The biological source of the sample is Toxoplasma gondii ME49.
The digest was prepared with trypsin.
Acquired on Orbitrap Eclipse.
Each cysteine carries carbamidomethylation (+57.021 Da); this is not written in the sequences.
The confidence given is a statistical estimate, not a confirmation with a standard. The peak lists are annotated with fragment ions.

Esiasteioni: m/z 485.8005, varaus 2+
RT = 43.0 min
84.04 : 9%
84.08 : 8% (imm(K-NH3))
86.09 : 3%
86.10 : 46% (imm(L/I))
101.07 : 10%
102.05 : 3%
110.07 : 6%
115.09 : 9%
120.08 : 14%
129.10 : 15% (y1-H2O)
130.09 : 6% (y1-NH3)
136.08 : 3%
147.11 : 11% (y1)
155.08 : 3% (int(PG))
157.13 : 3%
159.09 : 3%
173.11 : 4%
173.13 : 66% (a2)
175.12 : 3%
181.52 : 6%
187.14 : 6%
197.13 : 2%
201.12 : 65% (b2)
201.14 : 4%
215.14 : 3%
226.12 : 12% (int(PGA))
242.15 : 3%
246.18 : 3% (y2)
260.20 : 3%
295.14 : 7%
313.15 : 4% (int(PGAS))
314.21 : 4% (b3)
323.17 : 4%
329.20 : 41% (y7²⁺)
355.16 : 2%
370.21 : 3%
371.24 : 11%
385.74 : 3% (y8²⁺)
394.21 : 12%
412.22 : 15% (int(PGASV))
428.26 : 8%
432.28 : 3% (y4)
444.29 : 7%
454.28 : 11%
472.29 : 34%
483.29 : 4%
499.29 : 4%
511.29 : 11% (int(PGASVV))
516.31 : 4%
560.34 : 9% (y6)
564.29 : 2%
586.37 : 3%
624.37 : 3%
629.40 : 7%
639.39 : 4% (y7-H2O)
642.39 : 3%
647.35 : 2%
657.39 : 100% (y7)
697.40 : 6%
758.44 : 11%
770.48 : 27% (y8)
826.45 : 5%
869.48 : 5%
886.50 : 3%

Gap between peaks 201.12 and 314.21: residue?
A gap of 113.09 fits leucine or isoleucine (L/I), residue mass 113.08.

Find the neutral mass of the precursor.
969.586 Da [(m/z − 1.00728) × 2].

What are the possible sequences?
TVIPGASVVK, probability 0.99
Looks chimeric with: RTLTPQELQQLK/3 at m/z 485.62, with y2 260.20 | b3 371.24 | b4 472.29 | y4 516.31 | y5 629.40 | b6 697.40 | y6 758.44 | b7 826.45 | y7 886.50